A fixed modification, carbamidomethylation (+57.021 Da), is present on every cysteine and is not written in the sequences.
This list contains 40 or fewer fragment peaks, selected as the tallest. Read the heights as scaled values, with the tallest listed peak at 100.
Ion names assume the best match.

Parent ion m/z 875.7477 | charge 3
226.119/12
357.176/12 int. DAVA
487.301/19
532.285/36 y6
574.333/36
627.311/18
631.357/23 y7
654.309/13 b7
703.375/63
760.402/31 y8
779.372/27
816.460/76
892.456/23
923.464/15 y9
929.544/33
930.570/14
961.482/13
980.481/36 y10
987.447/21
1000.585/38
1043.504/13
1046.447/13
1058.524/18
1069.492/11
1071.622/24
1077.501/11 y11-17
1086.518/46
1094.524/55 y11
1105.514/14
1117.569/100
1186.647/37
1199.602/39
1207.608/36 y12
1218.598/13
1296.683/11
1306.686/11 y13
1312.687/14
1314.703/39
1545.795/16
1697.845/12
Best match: AAPEDAVANAYDMVINGYEVGGGSVR
Match confidence: 0.90
Chemical formula: C112H173N31O40S
Intensity explained: 26%
Bonds covered: 9 of 25
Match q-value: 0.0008
Source protein: Aspartate--tRNA ligase (aspS, A0A7H8UFR6)
Protein's organism: Enterobacter cloacae
Order taken from the database: A1-V7, A8-M13, G21-R26

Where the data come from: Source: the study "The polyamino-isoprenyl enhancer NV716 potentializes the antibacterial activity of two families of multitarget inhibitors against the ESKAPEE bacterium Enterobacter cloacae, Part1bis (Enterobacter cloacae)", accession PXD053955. Organism: Enterobacter cloacae. Experimental condition: strain: ATCC 23355; material: cell lysate; extract: streptavidin enrichment of click-labelled proteins. Cleaved with trypsin. Data acquired on Q Exactive Plus. Fragments with a clear isotope pattern were recalculated as singly charged ions.